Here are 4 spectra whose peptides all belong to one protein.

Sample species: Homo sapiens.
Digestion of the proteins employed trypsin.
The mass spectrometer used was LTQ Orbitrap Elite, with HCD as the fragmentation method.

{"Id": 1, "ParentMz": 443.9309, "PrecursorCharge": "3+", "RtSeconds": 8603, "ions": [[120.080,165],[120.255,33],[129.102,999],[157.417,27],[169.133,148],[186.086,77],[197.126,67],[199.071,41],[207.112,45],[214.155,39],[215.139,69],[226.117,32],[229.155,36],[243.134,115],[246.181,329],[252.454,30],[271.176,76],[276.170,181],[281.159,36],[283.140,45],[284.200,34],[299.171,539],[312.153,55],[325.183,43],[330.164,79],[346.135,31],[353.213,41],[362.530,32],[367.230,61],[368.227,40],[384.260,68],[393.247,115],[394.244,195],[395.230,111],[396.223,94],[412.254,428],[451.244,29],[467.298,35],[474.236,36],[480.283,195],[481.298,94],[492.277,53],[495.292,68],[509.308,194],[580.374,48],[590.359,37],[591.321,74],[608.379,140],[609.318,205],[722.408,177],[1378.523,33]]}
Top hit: QGLLPVLESFKV (almost certain, 99%)
Annotated peaks:
mz,ion
246.181,y2
393.247,y3
197.126,y3(2+)
480.283,y4
609.318,y5
722.408,y6
186.086,b2
299.171,b3
412.254,b4
509.308,b5
608.379,b6
229.155,y2-NH3
591.321,y5-H2O
281.159,b3-H2O
394.244,b4-H2O
395.230,b4-NH3
492.277,b5-NH3
590.359,b6-H2O
271.176,a3
384.260,a4
215.139,int. LE-CO
243.134,int. LE
276.170,int. FK
312.153,int. LES-H2O
330.164,int. LES
120.080,immonium F

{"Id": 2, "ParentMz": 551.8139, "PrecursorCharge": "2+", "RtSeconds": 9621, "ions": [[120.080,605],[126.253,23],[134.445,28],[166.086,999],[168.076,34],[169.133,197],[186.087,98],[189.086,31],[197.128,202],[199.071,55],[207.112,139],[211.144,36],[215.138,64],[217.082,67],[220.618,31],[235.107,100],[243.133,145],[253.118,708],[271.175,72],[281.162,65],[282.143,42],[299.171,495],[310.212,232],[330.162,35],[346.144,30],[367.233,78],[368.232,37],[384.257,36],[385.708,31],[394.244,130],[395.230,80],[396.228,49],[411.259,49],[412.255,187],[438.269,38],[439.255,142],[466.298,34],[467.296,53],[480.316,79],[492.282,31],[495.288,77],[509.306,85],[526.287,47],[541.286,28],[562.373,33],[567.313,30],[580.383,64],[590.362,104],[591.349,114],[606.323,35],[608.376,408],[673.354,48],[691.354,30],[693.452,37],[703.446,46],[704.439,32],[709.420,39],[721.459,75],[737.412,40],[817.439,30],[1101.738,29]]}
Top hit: QGLLPVLESF (highly likely, 90%)
Annotated peaks:
mz,ion
166.086,y1
253.118,y2
186.087,b2
299.171,b3
412.255,b4
509.306,b5
608.376,b6
721.459,b7
235.107,y2-H2O
673.354,y6-H2O
168.076,b2-H2O
281.162,b3-H2O
282.143,b3-NH3
394.244,b4-H2O
395.230,b4-NH3
492.282,b5-NH3
590.362,b6-H2O
591.349,b6-NH3
703.446,b7-H2O
704.439,b7-NH3
271.175,a3
384.257,a4
580.383,a6
169.133,int. PV-CO
189.086,int. ES-CO
197.128,int. PV
199.071,int. ES-H2O
211.144,int. LP
215.138,int. LE-CO
217.082,int. ES
243.133,int. LE
310.212,int. LPV
439.255,int. PVLE
526.287,int. PVLES
120.080,immonium F

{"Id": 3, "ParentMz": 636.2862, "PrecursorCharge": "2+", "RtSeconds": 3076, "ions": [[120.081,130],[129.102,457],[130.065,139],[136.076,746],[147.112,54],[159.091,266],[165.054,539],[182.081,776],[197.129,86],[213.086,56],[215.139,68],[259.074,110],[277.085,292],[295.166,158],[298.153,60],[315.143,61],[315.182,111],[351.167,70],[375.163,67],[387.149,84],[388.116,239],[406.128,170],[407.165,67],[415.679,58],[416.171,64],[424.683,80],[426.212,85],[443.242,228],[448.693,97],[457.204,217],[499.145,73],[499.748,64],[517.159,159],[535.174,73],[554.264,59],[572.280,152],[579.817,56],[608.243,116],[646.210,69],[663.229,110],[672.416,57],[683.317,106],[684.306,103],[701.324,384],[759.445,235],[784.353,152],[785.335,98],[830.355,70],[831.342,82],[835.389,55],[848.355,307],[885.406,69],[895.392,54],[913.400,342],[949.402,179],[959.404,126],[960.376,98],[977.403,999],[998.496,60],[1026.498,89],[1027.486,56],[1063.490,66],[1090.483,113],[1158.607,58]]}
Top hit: KWQEEM(ox)ELY (almost certain, 99%)
Annotated peaks:
mz,ion
182.081,y1
295.166,y2
315.182,b2
443.242,b3
572.280,b4
701.324,b5
351.167,b5(2+)
848.355,b6
424.683,b6(2+)
977.403,b7
1090.483,b8
298.153,b2-NH3
426.212,b3-NH3
554.264,b4-H2O
683.317,b5-H2O
684.306,b5-NH3
830.355,b6-H2O
831.342,b6-NH3
415.679,b6-H2O(2+)
416.171,b6-NH3(2+)
913.400,b7-CH4SO
959.404,b7-H2O
960.376,b7-NH3
949.402,a7
259.074,int. EM(ox)-H2O
277.085,int. EM(ox)
315.143,int. WQ
387.149,int. QEE
388.116,int. EEM(ox)-H2O
406.128,int. EEM(ox)
535.174,int. EEM(ox)E
136.076,immonium Y
159.091,immonium W

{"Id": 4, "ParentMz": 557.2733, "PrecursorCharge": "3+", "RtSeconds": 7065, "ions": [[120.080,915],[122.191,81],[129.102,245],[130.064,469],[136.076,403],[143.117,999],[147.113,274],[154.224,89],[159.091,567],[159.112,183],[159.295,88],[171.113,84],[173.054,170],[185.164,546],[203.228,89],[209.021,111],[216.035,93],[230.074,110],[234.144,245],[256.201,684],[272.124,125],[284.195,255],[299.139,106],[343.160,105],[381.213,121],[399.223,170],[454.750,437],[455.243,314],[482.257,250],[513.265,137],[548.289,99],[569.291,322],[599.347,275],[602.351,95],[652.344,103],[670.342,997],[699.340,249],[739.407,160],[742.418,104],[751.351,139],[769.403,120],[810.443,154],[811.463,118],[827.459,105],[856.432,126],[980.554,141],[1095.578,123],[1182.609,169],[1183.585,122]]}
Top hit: (cam)-LLDNWDSVTSTFSK (highly likely, 90%)
Annotated peaks:
mz,ion
147.113,y1
234.144,y2
381.213,y3
482.257,y4
569.291,y5
670.342,y6
769.403,y7
856.432,y8
171.113,b1
284.195,b2
399.223,b3
513.265,b4
699.340,b5
129.102,y1-H2O
143.117,a1
256.201,a2
230.074,int. DN
343.160,int. LDN
120.080,immonium F
159.091,immonium W

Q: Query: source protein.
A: Apolipoprotein A-I (APOA1, P02647).

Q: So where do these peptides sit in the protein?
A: LLDNWDSVTSTFSK (70-83), KWQEEMELY (131-139), QGLLPVLESF (240-249), QGLLPVLESFKV (240-251).

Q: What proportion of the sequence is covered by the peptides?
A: 35 of 267 residues covered (13%).